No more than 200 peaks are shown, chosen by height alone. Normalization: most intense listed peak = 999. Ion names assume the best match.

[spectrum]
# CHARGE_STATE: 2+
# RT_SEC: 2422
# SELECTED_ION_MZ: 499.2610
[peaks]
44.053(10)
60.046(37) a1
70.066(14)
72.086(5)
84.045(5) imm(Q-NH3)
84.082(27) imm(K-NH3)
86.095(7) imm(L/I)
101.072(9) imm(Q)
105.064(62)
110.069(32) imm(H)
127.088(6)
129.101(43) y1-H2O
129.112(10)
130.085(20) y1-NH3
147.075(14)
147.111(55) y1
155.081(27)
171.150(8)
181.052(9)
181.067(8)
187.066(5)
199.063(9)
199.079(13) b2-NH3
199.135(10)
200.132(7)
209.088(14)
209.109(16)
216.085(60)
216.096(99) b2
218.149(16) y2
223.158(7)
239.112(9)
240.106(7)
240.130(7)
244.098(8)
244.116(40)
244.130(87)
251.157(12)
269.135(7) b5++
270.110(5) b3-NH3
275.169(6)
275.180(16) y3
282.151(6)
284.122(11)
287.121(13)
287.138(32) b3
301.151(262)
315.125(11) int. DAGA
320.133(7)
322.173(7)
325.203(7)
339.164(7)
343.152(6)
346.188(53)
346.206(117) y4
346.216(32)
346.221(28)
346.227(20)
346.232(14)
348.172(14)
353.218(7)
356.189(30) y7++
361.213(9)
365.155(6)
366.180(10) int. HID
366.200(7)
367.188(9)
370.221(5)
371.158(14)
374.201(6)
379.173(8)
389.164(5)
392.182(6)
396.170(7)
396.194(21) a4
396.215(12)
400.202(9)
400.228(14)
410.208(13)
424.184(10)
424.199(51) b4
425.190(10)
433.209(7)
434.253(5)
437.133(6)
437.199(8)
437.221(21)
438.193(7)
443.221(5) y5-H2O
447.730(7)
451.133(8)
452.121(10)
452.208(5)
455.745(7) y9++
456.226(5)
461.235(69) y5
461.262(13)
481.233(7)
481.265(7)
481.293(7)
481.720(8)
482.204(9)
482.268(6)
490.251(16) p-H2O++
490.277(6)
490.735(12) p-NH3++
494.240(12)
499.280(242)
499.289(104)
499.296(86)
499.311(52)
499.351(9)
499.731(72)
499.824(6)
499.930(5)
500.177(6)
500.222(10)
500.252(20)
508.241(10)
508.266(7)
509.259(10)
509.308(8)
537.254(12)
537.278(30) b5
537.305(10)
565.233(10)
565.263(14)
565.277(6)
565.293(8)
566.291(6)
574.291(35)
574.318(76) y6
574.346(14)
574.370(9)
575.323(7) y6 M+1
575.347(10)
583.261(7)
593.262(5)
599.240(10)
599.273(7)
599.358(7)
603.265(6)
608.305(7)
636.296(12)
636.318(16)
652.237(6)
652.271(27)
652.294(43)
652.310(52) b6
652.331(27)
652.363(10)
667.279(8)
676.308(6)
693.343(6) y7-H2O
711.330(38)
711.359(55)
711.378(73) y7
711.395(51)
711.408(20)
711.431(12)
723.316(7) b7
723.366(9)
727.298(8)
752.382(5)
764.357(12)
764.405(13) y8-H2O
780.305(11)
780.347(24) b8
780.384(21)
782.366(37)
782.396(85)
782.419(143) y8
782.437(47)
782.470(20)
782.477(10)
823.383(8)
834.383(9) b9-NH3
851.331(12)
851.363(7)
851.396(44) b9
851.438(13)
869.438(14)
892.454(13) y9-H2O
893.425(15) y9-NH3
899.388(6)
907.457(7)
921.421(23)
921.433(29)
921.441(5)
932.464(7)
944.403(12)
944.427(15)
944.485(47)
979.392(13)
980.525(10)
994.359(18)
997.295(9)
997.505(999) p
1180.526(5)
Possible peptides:
- SQAHIDAGAK [0.80]
- SQAHLDAGAK [0.20]
Neutral mass: 996.507 Da

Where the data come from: Recorded for this sample: organism: Lactobacillus reuteri; strain: ATCC 23272; material: cell pellet; time: 60 h growth; medium: MRS broth, anaerobic. Digest: trypsin. The instrument in this experiment was TripleTOF 5600.